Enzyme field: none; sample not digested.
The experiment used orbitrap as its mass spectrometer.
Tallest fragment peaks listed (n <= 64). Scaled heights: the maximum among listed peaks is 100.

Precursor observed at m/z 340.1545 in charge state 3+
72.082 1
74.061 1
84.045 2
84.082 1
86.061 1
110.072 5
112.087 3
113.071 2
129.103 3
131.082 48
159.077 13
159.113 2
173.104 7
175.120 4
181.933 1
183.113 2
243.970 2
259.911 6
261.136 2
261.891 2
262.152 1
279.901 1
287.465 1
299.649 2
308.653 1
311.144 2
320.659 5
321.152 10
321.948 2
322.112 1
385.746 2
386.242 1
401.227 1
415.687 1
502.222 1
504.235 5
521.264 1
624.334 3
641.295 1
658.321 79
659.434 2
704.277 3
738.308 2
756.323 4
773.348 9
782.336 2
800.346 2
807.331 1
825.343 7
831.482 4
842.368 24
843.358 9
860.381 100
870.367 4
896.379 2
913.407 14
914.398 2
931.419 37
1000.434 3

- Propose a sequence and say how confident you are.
  SASDHCRSR (99%)

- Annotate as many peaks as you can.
  Imm-H (110.072), Imm-R-17 (112.087), a2 (131.082), b2 (159.077), y1 (175.120), y4^2 (261.136), y2 (262.152), y7^3 (287.465), y8^3 (311.144), y5-18^2 (320.659), y5-17^2 (321.152), y3-17 (401.227), y4-17 (504.235), y4 (521.264), y5-17 (641.295), y5 (658.321), y6-17 (756.323), y6 (773.348), y7-18 (842.368), y7-17 (843.358), y7 (860.381), y8-18 (913.407), y8-17 (914.398), y8 (931.419)